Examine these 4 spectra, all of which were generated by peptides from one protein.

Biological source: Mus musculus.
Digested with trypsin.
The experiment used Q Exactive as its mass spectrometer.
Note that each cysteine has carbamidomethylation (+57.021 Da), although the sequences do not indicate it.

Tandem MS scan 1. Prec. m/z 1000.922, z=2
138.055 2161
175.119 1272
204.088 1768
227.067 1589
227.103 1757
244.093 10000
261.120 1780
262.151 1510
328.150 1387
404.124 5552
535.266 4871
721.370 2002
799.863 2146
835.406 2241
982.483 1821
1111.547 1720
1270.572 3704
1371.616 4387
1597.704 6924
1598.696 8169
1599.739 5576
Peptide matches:
* DQCPETCQFNSVCLSR: 99%
Peaks accounted for: y1 at 175.12; b2-NH3 at 227.07; PE internal at 227.10; b2 at 244.09; y2 at 262.15; PET internal at 328.15; b3 at 404.12; y4 at 535.27; y6 at 721.37; y7 at 835.41; y8 at 982.48; y10 at 1270.57; y11 at 1371.62; y13 at 1597.70; y13 13C at 1598.70

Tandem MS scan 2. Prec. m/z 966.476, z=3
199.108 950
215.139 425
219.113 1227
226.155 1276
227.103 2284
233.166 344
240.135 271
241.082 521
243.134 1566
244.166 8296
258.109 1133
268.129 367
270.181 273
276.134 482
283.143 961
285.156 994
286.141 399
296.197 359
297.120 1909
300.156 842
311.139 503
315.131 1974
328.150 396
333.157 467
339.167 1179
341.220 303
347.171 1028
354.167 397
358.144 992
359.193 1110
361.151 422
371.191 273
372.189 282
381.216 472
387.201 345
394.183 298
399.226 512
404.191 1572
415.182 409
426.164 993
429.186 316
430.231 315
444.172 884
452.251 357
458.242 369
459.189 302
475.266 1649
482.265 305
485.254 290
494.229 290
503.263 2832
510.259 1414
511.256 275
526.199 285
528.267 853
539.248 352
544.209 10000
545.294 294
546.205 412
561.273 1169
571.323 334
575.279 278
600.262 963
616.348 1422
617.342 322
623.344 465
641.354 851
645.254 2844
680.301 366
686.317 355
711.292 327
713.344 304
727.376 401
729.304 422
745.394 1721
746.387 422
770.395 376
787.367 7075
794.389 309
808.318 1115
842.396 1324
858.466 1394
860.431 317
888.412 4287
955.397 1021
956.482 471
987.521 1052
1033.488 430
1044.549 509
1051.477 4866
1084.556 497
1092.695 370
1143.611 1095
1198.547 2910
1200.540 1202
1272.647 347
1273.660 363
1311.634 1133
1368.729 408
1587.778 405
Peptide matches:
* AFQGVLELEGVEGQELFYTPEMADPK: 99%
Peaks accounted for: TP internal at 199.11; LE-CO internal at 215.14; b2 at 219.11; y2-H2O at 226.16; PE internal at 227.10; LE internal at 243.13; y2 at 244.17; QE internal at 258.11; EGV-H2O internal at 268.13; GVL internal at 270.18; FQ internal at 276.13; FY-CO internal at 283.14; QGV internal at 285.16; EGV internal at 286.14; EGQ-H2O internal at 297.12; LEG internal at 300.16; FY internal at 311.14; EGQ internal at 315.13; TPE internal at 328.15; FQG internal at 333.16; b3 at 347.17; PEM internal at 358.14; y3 at 359.19; QEL internal at 371.19; y7²⁺ at 394.18; GVLE internal at 399.23; b4 at 404.19; EGVE internal at 415.18; y4 at 430.23; EGQE internal at 444.17; TPEM internal at 459.19; a5 at 475.27; b5-H2O at 485.25; b5 at 503.26; PEMAD internal at 544.21; y5 at 561.27; b6 at 616.35; b7-H2O at 727.38; b7 at 745.39; y7 at 787.37; b8 at 858.47; y8 at 888.41; b9 at 987.52; b10 at 1044.55; y9 at 1051.48; b11 at 1143.61; y10 at 1198.55; b12 at 1272.65; b12 13C at 1273.66; y11 at 1311.63

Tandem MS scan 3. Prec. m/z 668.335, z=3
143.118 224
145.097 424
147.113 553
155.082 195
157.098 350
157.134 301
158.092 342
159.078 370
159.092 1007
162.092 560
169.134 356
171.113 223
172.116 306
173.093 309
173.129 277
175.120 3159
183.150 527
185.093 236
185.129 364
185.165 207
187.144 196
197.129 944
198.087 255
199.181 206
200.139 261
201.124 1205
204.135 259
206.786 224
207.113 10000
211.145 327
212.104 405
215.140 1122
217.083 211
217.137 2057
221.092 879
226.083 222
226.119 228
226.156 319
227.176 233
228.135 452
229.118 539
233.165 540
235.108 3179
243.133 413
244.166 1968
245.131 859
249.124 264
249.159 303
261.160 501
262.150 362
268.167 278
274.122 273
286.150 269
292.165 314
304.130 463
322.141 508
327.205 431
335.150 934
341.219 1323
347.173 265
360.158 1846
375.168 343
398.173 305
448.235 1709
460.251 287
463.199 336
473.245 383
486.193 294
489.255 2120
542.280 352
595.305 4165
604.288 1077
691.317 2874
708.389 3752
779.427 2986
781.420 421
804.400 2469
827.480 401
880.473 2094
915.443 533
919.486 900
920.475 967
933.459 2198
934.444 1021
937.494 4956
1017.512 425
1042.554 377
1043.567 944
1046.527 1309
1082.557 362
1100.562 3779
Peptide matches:
* MLDINNQQLELSDWQR: 90%
Peaks accounted for: y1-NH3 at 158.09; imm(W) at 159.09; y1 at 175.12; a2 at 217.14; b2 at 245.13; y2-NH3 at 286.15; b3 at 360.16; b4 at 473.25; y3 at 489.26; y4 at 604.29; y5 at 691.32; y6 at 804.40; y7-H2O at 915.44; y7 at 933.46; y8 at 1046.53

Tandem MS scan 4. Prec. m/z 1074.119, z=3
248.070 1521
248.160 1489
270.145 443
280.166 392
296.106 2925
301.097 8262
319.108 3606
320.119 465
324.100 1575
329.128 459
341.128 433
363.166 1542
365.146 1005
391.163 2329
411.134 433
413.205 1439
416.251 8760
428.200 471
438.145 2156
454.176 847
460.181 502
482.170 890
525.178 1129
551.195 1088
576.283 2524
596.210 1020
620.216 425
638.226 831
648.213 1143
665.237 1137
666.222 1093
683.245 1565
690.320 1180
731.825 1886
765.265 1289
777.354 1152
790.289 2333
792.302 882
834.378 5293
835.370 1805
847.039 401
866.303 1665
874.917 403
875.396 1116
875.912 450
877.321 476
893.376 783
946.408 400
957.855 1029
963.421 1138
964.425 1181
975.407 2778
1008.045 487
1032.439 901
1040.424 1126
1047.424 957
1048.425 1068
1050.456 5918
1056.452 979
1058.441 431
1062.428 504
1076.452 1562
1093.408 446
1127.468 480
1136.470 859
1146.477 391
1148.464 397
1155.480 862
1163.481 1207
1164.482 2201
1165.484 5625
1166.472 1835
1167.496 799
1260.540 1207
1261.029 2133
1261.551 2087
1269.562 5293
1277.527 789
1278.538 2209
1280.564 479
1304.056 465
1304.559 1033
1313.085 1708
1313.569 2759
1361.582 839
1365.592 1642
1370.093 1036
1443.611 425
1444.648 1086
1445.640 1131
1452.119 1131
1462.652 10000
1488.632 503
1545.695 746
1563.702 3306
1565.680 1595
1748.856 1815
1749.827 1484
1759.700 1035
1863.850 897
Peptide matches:
* ASCYNSPLGCCSDGKTPSLDSEGSNCPATK: 99%
Peaks accounted for: SC internal at 248.07; y2 at 248.16; PAT internal at 270.15; CY-CO internal at 296.11; b3-H2O at 301.10; b3 at 319.11; CY internal at 324.10; CPA internal at 329.13; YNS internal at 365.15; SCY internal at 411.13; PSLD internal at 413.21; y4 at 416.25; PLGC internal at 428.20; CYN internal at 438.15; a4 at 454.18; b4 at 482.17; SCYN internal at 525.18; y5 at 576.28; b5 at 596.21; b6-H2O at 665.24; b6-NH3 at 666.22; b6 at 683.25; y6 at 690.32; y14²⁺ at 731.83; y7 at 777.35; y8 at 834.38; y17²⁺ at 874.92; b8 at 893.38; y9-NH3 at 946.41; y9 at 963.42; y9 13C at 964.43; y10-H2O at 1032.44; y20-NH3²⁺ at 1047.42; y10 at 1050.46; b10-NH3 at 1093.41; y21-NH3²⁺ at 1127.47; y11-NH3 at 1148.46; y22-H2O²⁺ at 1155.48; y22²⁺ at 1164.48; y11 at 1165.48; y12-H2O at 1260.54; y24-NH3²⁺ at 1261.03; y12-NH3 at 1261.55; y24²⁺ at 1269.56; y25-H2O²⁺ at 1304.06; y25-NH3²⁺ at 1304.56; y25²⁺ at 1313.09; y26-NH3²⁺ at 1361.58; y13 at 1365.59; y26²⁺ at 1370.09; y14-H2O at 1444.65; y14-NH3 at 1445.64; y14 at 1462.65; y15-H2O at 1545.70; y15 at 1563.70; y18 at 1863.85

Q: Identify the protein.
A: Agrin (Agrn, A2ASQ1).